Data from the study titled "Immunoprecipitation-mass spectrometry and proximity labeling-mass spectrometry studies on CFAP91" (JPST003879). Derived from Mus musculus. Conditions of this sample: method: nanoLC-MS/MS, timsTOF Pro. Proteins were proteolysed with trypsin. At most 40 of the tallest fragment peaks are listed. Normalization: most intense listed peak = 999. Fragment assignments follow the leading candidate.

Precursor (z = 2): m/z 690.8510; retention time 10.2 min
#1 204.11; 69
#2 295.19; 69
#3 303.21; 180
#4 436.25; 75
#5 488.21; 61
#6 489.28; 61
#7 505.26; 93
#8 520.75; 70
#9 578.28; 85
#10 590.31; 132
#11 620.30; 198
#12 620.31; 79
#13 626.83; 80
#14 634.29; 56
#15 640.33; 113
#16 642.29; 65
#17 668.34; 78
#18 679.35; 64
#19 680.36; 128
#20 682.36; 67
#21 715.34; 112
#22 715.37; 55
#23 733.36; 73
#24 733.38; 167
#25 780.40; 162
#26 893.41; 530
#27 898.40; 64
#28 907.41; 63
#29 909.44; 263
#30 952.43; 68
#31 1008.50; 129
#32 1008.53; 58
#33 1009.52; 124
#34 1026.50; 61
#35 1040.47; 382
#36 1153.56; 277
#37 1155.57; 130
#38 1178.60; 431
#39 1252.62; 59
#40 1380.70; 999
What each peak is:
ion	m/z
y2	303.21
y8^2	520.75
y5	620.30
y10^2	626.83
y6-18	715.37
y6	733.38
y7	893.41
y8	1040.47
y9	1153.56
y10	1252.62
Putative peptide: (+57.02)-AVLFC(+57.02)LSDDKR
ID confidence: highly likely
Other possibilities: none
Calculated monoisotopic mass: 1379.6867 Da | Intensity explained: 33% | Protein match: Cofilin-2 (Cfl2, P45591) | Protein positions: 35-45